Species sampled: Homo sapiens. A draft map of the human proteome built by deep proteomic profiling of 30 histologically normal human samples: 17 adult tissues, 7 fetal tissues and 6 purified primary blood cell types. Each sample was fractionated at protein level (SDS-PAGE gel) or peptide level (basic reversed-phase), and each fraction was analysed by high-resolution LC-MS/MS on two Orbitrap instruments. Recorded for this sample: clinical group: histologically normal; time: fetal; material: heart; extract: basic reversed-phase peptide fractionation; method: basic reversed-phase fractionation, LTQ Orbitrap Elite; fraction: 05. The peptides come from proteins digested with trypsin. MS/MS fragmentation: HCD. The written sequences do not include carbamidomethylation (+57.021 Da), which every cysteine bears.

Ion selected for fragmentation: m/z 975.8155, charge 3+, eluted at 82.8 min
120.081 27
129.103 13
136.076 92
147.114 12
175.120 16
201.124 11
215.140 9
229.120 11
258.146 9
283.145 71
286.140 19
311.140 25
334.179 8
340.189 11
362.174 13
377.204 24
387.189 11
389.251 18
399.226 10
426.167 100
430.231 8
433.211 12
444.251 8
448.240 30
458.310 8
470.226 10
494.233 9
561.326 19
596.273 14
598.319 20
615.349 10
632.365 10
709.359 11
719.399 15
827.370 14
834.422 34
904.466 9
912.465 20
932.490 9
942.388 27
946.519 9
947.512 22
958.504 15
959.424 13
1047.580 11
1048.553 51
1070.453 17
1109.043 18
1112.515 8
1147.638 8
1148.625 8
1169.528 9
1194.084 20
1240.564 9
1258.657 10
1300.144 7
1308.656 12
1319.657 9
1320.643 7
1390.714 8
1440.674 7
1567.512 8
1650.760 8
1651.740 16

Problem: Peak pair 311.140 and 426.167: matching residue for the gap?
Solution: Subtraction gives 115.027, which matches the residue mass of aspartate (D) (115.027).

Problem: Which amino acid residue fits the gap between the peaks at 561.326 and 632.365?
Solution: The separation is 71.039, consistent with alanine (A) at residue mass 71.037.

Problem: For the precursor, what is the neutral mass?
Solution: 2924.425 Da, obtained as 3 × (m/z − 1.00728).

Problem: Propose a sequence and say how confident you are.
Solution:
#1 YFDLGLPNRDQTDDQVTIDSALATQ[Deamidated]K (confident)

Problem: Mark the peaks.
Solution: 120.081 F immonium, 129.103 y1-H2O, 136.076 Y immonium, 147.114 y1, 201.124 int(VT), 215.140 int(TI), 229.120 int(DL), 258.146 y2-H2O, 283.145 a2, 286.140 int(DLG), 311.140 b2, 377.204 y3, 387.189 int(IDSA), 399.226 int(DLGL), 426.167 b3, 430.231 y4-H2O, 433.211 int(FDLG), 448.240 y4, 561.326 y5, 596.273 b5, 632.365 y6, 709.359 b6, 719.399 y7, 834.422 y8, 947.512 y9, 1048.553 y10, 1109.043 y20 2+, 1147.638 y11, 1194.084 y22 2+, 1258.657 y12-NH3, 1319.657 b11, 1390.714 y13, 1650.760 b14

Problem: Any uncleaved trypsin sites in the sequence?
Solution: Cleavage was missed after R9, for a total of 1.

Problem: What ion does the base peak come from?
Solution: m/z 426.167 is identified as b3, representing the first 3 residues (YFD), charge 1+.

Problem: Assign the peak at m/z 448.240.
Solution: Ion: y4. m/z: 448.240. Corresponds to the last 4 residues (ATQK), charge 1+.